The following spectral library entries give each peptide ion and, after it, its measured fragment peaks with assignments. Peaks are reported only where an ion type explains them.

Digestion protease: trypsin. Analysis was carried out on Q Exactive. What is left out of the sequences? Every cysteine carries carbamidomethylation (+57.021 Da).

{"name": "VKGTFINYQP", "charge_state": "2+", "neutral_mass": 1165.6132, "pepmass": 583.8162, "productMz": [101.070,116.071,120.081,136.076,159.077,211.145,226.119,227.103,228.135,244.129,250.120,278.114,288.135,292.131,306.145,386.241,406.172,419.229,533.308,646.390,760.435], "I": [12,77,23,100,4,9,11,26,5,10,10,5,12,6,4,5,4,3,7,6,15], "ann": ["imm(Q)","y1+","imm(F)","imm(Y)","int. GT","b2-NH3+","y2-H2O+","y2-NH3+","int. IN","y2+","int. NY-CO","int. NY","int. GTF-H2O","int. YQ","int. GTF","b4+","int. NYQ","int. GTFI","b5+","b6+","b7+"]}
Match confidence: confident, 99%

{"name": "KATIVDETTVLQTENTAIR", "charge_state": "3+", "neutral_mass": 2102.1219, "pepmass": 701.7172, "productMz": [101.071,102.056,175.120,185.093,187.145,197.129,203.103,215.140,242.150,245.076,284.163,288.204,359.241,460.290,513.341,557.306,574.334,628.372,703.375,757.414,804.421,840.446,858.447,914.472,915.462,932.482,941.493,959.512,1027.543,1040.559,1045.561,1058.572], "I": [11,14,35,14,11,9,9,42,10,8,5,8,12,10,14,6,38,16,41,12,100,13,5,36,40,73,61,36,12,15,52,37], "ann": ["imm(Q)","imm(E)","y1+","int. TT-H2O","int. TI-CO","int. TI-H2O","int. TT","int. TI","int. LQ","int. DE","b3-NH3+","y2+","y3+","y4+","b5+","y5-NH3+","y5+","b6+","y6+","b7+","y7+","b8-H2O+","b8+","y8-H2O+","y8-NH3+","y8+","b9-H2O+","b9+","y9-H2O+","b10-H2O+","y9+","b10+"]}
Match confidence: confident, 99%

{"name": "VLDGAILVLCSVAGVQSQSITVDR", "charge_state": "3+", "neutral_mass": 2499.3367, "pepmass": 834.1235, "productMz": [101.072,175.120,185.165,213.161,228.134,242.150,244.093,357.176,456.248,490.264,569.331,603.349,682.411,690.375,818.430,894.560,905.472,1033.525,1171.629,1189.615,1260.647], "I": [39,100,44,42,25,22,45,59,26,32,28,11,61,44,15,15,77,66,17,39,61], "ann": ["imm(Q)","y1+","a2+","b2+","int. VAG","int. GAI","int. DGA","int. LDGA","b5+","y4+","b6+","y5+","b7+","y6+","y7+","b9+","y8+","y9+","y11-H2O+","y11+","y12+"]}
Match confidence: confident, 99%

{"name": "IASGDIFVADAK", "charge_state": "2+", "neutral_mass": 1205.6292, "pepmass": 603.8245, "productMz": [120.081,129.103,130.087,141.066,143.118,145.061,147.113,157.134,159.077,171.113,185.129,200.141,201.124,218.150,219.150,229.118,233.165,247.145,260.089,261.160,286.140,331.125,333.178,357.176,373.173,376.189,404.215,416.217,426.198,433.211,444.211,503.284,650.352,763.433,1093.554], "I": [28,36,15,4,4,6,29,100,12,3,50,5,17,55,10,4,4,12,41,11,13,17,17,4,12,5,40,5,3,7,6,24,44,6,14], "ann": ["imm(F)","y1-H2O+","y1-NH3+","int. AS-H2O","int. VA-CO","int. SG","y1+","a2+","int. AS","int. VA","b2+","y2-H2O+","y2-NH3+","y2+","int. FV-CO","int. DI","int. IF-CO","int. FV","int. SGD","int. IF","int. GDI","int. ASGD","y3+","int. VADA","int. SGDI","int. DIF","y4+","a5+","b5-H2O+","int. GDIF","b5+","y5+","y6+","y7+","y11+"]}
Match confidence: confident, 99%